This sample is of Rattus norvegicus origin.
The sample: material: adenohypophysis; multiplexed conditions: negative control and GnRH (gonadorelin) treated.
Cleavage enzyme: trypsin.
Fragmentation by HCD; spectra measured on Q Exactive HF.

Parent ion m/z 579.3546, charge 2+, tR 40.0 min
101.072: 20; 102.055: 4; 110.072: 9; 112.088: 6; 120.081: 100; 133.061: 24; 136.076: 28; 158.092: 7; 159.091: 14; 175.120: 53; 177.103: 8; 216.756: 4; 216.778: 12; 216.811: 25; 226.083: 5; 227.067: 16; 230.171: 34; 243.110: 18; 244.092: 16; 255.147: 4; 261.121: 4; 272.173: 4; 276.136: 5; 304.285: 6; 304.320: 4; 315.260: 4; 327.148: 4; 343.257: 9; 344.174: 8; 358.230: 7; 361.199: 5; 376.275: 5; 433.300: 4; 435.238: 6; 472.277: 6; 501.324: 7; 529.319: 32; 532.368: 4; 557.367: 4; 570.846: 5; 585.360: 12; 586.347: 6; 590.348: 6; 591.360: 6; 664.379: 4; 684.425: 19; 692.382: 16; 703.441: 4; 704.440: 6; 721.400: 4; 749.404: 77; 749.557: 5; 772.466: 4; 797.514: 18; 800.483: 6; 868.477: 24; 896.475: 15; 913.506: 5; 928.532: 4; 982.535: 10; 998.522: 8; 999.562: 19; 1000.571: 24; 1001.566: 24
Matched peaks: [(175.120, "y1+"), (361.199, "y2+"), (800.483, "y6+"), (358.230, "b1+"), (472.277, "b2+"), (585.360, "b3+"), (684.425, "b4+"), (797.514, "b5+"), (158.092, "y1-NH3+"), (344.174, "y2-NH3+"), (557.367, "a3+"), (570.846, "prec-NH3++"), (101.072, "Q immonium"), (112.088, "R-NH3 immonium"), (159.091, "W immonium"), (230.171, "whole tag")]
Potential peptides:
1) [TMT6plex]-QNIVLWR: firm, 99%
Calculated mass: 1156.6920 Da; Precursor error: +2.3 ppm; Intensity explained: 26%; Cleavages seen: 6 of 6; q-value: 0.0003; Protein's organism: Rattus norvegicus; Stretches of unproven order: none